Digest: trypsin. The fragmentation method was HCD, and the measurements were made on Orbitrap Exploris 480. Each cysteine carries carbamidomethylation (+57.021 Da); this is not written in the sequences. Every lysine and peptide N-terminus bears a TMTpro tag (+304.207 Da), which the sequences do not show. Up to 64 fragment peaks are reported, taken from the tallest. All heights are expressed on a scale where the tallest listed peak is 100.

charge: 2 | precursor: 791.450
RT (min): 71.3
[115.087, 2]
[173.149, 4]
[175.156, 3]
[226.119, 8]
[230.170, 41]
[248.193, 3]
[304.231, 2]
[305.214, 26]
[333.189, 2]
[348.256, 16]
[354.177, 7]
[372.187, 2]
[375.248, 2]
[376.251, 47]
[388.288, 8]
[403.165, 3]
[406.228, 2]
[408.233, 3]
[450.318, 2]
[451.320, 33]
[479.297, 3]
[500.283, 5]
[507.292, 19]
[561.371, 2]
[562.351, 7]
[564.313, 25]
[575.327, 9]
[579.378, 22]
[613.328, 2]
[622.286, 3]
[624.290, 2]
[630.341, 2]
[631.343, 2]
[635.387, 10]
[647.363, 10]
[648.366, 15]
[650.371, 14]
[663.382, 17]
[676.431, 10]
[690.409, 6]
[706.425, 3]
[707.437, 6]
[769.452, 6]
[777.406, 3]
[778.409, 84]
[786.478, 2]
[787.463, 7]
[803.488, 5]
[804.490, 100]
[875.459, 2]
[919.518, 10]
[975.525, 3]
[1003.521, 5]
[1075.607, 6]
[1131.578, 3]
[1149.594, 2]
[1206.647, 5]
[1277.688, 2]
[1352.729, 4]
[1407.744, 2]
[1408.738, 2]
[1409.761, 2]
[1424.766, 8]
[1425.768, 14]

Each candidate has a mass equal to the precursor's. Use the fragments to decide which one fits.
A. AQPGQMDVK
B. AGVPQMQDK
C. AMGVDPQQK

Candidate C.

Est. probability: 99%
What each peak is: {"804.490": "y4", "778.409": "b5", "376.251": "b1", "451.320": "y1", "305.214": "tag ion", "564.313": "b3", "579.378": "y2", "507.292": "b2", "663.382": "b4", "348.256": "a1", "635.387": "a4", "919.518": "y5", "226.119": "internal PQ", "562.351": "y2-NH3", "354.177": "internal PQQ", "787.463": "y4-NH3", "707.437": "y3", "1075.607": "y7", "690.409": "y3-NH3", "1003.521": "b7", "1206.647": "y8", "1131.578": "b8", "403.165": "internal MGVD", "479.297": "a2", "975.525": "a7", "561.371": "y2-H2O", "786.478": "y4-H2O", "875.459": "b6"}